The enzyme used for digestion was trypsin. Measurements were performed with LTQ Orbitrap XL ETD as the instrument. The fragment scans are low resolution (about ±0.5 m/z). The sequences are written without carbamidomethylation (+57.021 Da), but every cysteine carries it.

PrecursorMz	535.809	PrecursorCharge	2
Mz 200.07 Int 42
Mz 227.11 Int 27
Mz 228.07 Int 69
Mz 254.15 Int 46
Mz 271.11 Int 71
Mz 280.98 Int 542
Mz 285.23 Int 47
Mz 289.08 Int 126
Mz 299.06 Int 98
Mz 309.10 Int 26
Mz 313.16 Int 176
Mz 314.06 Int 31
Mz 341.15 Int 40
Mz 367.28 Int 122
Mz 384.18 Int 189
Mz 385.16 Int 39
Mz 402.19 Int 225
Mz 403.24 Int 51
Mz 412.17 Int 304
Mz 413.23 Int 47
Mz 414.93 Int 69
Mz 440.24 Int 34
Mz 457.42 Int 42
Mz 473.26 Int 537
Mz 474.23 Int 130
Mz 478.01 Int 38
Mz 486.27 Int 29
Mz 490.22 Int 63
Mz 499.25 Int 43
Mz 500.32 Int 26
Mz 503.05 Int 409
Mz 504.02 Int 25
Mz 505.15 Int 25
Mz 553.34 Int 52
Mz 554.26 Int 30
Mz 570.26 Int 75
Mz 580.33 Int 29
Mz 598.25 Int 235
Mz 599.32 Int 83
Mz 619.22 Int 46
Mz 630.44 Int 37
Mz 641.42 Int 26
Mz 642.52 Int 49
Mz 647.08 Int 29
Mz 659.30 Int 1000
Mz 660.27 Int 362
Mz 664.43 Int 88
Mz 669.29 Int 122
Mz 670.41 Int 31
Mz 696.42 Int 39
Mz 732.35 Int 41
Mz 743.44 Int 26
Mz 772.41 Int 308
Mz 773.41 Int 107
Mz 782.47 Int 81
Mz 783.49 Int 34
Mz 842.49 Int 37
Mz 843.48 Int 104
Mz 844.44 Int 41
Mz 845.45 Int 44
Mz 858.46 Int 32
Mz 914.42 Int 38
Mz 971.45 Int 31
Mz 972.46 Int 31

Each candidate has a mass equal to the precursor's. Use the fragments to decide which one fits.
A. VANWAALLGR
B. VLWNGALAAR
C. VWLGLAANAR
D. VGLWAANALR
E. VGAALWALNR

E - VGAALWALNR. Tally of matched b and y ions: 3 for A, 5 for B, 2 for C, 7 for D and 16 for E.

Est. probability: 99%
Ion assignments:
289.08 → y2+
402.19 → y3+
473.26 → y4+
659.30 → y5+
772.41 → y6+
843.48 → y7+
914.42 → y8+
971.45 → y9+
486.27 → y9++
228.07 → b3+
299.06 → b4+
412.17 → b5+
598.25 → b6+
669.29 → b7+
782.47 → b8+
580.33 → b6-H2O+
200.07 → a3+
570.26 → a6+
384.18 → y3-H2O+ or a5+
403.24 → y3+ isotope
413.23 → b5+ isotope
474.23 → y4+ isotope
599.32 → b6+ isotope
660.27 → y5+ isotope
670.41 → b7+ isotope
773.41 → y6+ isotope
783.49 → b8+ isotope
844.44 → y7+ isotope